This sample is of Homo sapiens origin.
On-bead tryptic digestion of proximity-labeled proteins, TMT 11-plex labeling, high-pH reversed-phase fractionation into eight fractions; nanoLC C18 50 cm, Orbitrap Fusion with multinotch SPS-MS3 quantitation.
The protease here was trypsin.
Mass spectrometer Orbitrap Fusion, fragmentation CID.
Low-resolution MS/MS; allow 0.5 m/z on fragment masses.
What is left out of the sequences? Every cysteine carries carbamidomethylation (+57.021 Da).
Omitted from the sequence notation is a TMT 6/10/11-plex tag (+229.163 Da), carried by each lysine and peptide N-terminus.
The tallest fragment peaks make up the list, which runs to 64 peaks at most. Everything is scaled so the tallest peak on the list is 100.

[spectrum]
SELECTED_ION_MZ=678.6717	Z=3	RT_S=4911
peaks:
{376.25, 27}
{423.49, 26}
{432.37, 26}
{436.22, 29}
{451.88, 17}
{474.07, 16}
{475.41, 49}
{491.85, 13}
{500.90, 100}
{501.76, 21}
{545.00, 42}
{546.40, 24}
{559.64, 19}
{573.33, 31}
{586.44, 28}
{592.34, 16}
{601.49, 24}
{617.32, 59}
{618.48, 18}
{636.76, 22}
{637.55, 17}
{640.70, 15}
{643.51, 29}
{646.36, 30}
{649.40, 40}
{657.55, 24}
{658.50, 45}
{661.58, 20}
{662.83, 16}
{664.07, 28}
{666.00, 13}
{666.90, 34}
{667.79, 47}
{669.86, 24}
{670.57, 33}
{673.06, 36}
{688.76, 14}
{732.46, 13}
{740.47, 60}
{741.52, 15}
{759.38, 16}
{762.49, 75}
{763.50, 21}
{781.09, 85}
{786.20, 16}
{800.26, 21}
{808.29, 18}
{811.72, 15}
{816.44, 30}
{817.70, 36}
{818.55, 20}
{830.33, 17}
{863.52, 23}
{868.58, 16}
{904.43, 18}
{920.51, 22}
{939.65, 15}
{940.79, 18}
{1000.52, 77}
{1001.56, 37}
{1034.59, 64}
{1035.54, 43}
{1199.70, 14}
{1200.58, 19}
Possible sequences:
1. GAYAGITGNPSGWHSSSR: 99%
PTMs: only the fixed ones; Formula: C85[13C]4H133N26[15N]O28; Calculated mass: 2032.9918 Da; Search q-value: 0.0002; Source protein: Vasculin-like protein 1 (GPBP1L1, Q9HC44); Taxon: Homo sapiens; Observed mass: 2032.993 Da; Residues the ladder does not order: G1-A4, P10-S11, S15-R18
Matched peaks: 436.22 y4, 500.90 y9²⁺, 573.33 y5, 586.44 y11²⁺, 592.34 b4, 636.76 y12²⁺, 649.40 b5, 673.06 precursor-H2O³⁺, 759.38 y6, 762.49 b6, 763.50 b6 isotope, 800.26 b14²⁺, 816.44 y7, 863.52 b7, 920.51 b8, 1000.52 y9, 1001.56 y9 isotope, 1034.59 b9, 1035.54 b9 isotope